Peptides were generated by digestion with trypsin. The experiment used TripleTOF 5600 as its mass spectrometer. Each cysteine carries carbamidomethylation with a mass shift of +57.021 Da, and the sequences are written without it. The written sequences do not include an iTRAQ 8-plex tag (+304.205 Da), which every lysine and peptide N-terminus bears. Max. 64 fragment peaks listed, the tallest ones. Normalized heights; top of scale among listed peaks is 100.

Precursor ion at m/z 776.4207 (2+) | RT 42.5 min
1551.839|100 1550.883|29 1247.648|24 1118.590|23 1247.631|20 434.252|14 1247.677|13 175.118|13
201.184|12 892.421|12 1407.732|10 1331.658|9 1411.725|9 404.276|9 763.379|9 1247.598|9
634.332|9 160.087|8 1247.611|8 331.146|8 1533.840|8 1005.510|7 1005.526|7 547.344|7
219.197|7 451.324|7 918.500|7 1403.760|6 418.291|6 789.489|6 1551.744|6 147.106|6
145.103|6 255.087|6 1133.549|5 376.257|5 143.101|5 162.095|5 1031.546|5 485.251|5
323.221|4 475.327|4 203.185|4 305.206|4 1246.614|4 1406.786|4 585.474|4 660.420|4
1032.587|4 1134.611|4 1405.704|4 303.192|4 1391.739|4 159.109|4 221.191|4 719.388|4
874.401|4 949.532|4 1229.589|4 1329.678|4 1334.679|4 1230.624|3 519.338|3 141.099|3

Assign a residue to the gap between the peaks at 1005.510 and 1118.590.
The distance between the peaks is 113.080, which fits the residue mass of leucine or isoleucine (L/I), 113.084.

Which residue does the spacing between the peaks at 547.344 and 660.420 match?
The gap amounts to 113.076; the matching residue is leucine or isoleucine (L/I) at residue mass 113.084.

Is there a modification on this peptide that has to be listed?
No, there is none to report.

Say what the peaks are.
175.118 y1
634.332 y5
763.379 y6
892.421 y7
1005.510 y8
1118.590 y9
434.252 b1
547.344 b2
660.420 b3
918.500 b5
874.401 y7-H2O
1031.546 b6-H2O
1246.614 b8-H2O
1247.611 b8-NH3
519.338 a2
1551.839 p

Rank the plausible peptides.
1. ELLEEMQSLR, 99%

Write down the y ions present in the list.
y1, y5, y6, y7, y8 and y9.

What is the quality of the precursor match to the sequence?
Calculated m/z: 776.4213; error: -0.8 ppm.

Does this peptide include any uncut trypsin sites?
It has none.